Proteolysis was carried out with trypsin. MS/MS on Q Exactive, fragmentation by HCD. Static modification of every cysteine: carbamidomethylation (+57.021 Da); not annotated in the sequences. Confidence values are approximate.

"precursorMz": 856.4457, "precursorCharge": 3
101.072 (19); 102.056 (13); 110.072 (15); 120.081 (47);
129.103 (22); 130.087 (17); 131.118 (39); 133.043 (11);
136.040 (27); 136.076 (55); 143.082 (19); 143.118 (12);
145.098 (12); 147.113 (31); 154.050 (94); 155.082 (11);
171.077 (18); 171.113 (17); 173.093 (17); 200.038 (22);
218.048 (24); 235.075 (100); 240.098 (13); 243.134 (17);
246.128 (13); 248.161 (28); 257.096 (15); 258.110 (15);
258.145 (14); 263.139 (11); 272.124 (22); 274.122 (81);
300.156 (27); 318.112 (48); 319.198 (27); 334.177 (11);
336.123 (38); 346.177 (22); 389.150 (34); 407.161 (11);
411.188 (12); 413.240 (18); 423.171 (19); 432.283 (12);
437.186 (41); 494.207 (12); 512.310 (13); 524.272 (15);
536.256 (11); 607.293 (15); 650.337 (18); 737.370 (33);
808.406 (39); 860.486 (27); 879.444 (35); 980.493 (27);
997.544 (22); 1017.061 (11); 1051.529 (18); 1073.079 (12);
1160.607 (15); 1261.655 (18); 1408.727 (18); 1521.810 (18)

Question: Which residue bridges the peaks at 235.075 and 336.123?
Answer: It works out to 101.048, which fits threonine (T) (residue mass 101.048).

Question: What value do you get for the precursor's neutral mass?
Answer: 2566.315 Da = 3 × (m/z − 1.00728).

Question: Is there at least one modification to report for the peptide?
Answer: Yes; oxidation on M2.

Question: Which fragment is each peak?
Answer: 101.072 = imm(Q); 102.056 = imm(E); 110.072 = imm(H); 120.081 = imm(F); 129.103 = y1-H2O; 130.087 = y1-NH3; 136.076 = imm(Y); 147.113 = y1; 171.077 = b2-CH4SO; 235.075 = b2; 248.161 = y2; 258.145 = int SGL; 272.124 = b3-CH4SO; 300.156 = int GLE; 318.112 = b3-H2O; 319.198 = y3; 336.123 = b3; 389.150 = b4-H2O; 407.161 = b4; 413.240 = int GLEL; 432.283 = y4; 860.486 = y9; 997.544 = y10; 1017.061 = y19++; 1160.607 = y11; 1261.655 = y12; 1408.727 = y13; 1521.810 = y14

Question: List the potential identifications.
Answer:
1. SM[Oxidation]TAQGLELVLFTYHGNSGLLATK: 0.99
Likely interfering peptide: LCYVALDFEQEM[Oxidation]ATAASSSSLEK [z=3] - 274.122 = b2; 437.186 = b3; 536.256 = b4; 607.293 = b5; 650.337 = y6; 737.370 = y7; 808.406 = y8; 879.444 = y9; 980.493 = y10; 1051.529 = y11